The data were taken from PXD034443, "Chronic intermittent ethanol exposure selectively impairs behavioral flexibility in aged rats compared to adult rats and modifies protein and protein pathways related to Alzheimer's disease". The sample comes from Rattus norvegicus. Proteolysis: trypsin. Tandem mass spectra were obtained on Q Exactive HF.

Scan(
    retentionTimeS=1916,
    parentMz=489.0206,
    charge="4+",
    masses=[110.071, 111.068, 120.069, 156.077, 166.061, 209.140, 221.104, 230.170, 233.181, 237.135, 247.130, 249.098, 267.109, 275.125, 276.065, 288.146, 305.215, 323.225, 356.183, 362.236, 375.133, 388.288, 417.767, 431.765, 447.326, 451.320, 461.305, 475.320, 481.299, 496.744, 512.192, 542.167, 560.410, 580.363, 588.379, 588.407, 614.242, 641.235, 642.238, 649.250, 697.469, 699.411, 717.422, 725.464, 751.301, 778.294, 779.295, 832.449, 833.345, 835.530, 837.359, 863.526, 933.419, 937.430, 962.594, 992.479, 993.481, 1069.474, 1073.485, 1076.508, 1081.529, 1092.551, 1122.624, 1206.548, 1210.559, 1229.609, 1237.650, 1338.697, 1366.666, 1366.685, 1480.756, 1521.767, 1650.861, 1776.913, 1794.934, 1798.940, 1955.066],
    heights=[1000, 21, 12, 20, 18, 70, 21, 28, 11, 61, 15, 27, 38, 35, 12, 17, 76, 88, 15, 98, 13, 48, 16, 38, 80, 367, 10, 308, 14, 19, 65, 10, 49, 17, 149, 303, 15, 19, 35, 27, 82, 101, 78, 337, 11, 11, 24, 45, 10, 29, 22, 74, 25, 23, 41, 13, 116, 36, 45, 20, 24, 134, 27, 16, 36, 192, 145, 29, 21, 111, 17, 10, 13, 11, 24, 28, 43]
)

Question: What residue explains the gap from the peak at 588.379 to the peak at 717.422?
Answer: Between the peaks lies a gap of 129.043, matching glutamate (E), for which the residue mass is 129.043.

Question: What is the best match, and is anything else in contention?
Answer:
1. (+304.21)-GIIHHVC(+57.02)DEHK(+304.21), probability 99%

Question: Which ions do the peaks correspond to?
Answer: y1 = 451.32, y2 = 588.38, y3 = 717.42, y4 = 832.45, y5 = 992.48, y5++ = 496.74, b1 = 362.24, b2 = 475.32, b3 = 588.41, b4 = 725.46, b5++ = 431.77, b6++ = 481.30, y3-H2O = 699.41, a2 = 447.33, a3 = 560.41, a4 = 697.47, int. HV-CO = 209.14, int. HV = 237.14, int. HH-CO = 247.13, int. EH-H2O = 249.10, int. EH = 267.11, int. HH = 275.13, int. C(+57.02)D = 276.07, int. VC(+57.02)D = 375.13, int. HVC(+57.02)D = 512.19, int. C(+57.02)DEH = 542.17, imm. H = 110.07, intact tag = 305.22

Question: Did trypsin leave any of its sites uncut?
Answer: No site was missed.